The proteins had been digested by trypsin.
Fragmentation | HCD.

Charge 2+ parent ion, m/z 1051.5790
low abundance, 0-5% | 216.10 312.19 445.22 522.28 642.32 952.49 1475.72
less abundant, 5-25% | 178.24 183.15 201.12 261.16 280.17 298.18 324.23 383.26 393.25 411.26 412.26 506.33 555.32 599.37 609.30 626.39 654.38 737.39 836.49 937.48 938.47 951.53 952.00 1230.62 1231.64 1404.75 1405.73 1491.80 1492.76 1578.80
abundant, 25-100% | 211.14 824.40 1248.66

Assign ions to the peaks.
y2 at 261.16; y5 at 609.30; y7 at 824.40; y8 at 937.48; y11 at 1248.66; y13 at 1404.75; y14 at 1491.80; y15 at 1578.80; y18^2+ at 951.53; b2 at 201.12; b3 at 298.18; b4 at 411.26; y11-NH3 at 1231.64; y14-H2O^2+ at 737.39; b3-H2O at 280.17; b4-H2O at 393.25; b5-H2O at 506.33; b9-H2O at 836.49; a4 at 383.26; internal LP-CO at 183.15; internal LP at 211.14; internal SQ at 216.10; internal PTI at 312.19; internal LPL at 324.23

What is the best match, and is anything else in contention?
SLPLLSSGVPTIISQSNFNK - almost certain

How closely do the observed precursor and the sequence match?
The m/z calculates to 1051.5782, so the error is +0.7 ppm.

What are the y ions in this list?
y2, y5, y7, y8, y11, y13, y14, y15 and y18.